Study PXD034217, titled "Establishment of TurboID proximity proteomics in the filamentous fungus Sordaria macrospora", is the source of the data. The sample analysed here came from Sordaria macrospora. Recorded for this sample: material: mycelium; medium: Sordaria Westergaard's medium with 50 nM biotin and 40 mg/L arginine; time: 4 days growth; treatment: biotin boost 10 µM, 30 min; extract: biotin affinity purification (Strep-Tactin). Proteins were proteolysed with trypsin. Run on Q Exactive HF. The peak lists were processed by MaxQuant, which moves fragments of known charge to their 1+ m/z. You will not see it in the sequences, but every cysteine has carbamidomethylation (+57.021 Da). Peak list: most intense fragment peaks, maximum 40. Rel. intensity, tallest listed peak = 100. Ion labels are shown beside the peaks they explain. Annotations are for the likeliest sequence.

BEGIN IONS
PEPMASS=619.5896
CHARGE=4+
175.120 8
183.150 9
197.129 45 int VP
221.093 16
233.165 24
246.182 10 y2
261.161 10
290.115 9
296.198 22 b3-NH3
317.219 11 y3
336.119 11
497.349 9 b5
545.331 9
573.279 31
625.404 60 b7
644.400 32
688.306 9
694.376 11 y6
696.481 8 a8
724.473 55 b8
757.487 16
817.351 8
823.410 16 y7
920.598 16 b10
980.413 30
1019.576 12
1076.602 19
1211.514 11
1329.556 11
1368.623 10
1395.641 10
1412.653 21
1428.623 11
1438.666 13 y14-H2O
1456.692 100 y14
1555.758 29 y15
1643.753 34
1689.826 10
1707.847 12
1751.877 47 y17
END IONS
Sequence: KLAIAAGVPVVPGTEGAVETFEAVK + a sodium ion in place of a proton (+21.982 Da) (site open) (40%)
Observed mass: 2474.329 Da